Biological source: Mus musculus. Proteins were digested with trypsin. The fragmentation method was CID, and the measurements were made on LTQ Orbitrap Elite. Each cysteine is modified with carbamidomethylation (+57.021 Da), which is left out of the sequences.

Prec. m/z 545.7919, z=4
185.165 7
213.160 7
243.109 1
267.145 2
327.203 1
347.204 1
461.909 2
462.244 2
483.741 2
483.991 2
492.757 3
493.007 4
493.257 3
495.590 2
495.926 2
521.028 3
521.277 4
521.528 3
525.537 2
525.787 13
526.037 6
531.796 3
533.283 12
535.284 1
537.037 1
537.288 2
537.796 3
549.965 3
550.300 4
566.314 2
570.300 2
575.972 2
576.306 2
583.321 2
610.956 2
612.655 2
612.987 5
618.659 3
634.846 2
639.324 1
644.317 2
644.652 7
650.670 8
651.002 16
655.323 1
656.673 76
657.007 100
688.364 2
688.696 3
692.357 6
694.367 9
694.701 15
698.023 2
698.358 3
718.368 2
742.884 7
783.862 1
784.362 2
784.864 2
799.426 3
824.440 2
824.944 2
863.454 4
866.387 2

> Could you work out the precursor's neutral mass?
The m/z less the proton mass (1.00728), all multiplied by 4, is 2179.138 Da.

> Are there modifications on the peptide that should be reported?
Modified: yes (deamidation on N8).

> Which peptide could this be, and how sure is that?
VLNQQLTN(+0.98)HIRDTLPNFR (prob. 98%)

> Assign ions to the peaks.
185.17 [a2]; 213.16 [b2]; 267.15 [y4++]; 327.20 [b3]; 461.91 [y11+++]; 462.24 [y11+++ M+1]; 492.76 [y16++++]; 493.01 [y16++++ M+1]; 493.26 [y16++++ M+2]; 495.59 [y12+++]; 495.93 [y12+++ M+1]; 521.03 [y17++++]; 521.28 [y17++++ M+1]; 521.53 [y17++++ M+2]; 533.28 [y4]; 549.97 [b14+++]; 550.30 [b14+++ M+1]; 566.31 [y9++]; 575.97 [y14+++]; 576.31 [y14+++ M+1]; 583.32 [b5]; 618.66 [y15+++]; 634.85 [y10++]; 656.67 [y16+++]; 657.01 [y16+++ M+1]; 692.36 [y11++]; 694.37 [y17+++]; 694.70 [y17+++ M+1]; 742.88 [y12++]; 799.43 [y13++]; 824.44 [b14++]; 824.94 [b14++ M+1]; 863.45 [y14++]